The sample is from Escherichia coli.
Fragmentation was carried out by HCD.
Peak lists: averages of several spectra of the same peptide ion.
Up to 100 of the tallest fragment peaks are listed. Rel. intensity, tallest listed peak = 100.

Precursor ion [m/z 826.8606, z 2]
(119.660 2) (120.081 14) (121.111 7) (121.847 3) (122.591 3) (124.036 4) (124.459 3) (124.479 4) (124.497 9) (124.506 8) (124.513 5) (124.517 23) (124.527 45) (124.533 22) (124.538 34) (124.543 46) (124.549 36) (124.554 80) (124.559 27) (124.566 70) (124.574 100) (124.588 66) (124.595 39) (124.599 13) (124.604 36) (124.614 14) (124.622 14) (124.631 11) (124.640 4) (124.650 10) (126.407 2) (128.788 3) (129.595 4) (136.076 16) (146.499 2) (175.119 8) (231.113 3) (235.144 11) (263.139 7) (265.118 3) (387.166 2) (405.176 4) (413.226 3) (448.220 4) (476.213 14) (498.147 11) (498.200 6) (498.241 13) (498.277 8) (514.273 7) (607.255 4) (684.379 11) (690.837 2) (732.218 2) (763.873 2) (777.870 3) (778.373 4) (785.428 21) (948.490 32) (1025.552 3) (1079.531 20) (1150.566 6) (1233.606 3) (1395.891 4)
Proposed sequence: S(ph)SFTAMYTAVTTHR
Match probability: 60%
Close rivals: SSFT(ph)AMYTAVTTHR - 35%
Positional isomers that this scan does not fully resolve.
Species: Escherichia coli
Peak assignments, assuming the first: 120.081 [imm F] | 136.076 [imm Y] | 175.119 [y1] | 405.176 [b4-98] | 413.226 [y3] | 476.213 [b5-98] | 514.273 [y4] | 607.255 [b6-98] | 684.379 [y6] | 777.870 [prec-98^2] | 778.373 [prec-98^2 13C] | 785.428 [y7] | 948.490 [y8] | 1079.531 [y9] | 1150.566 [y10] | 1233.606 [y11-18]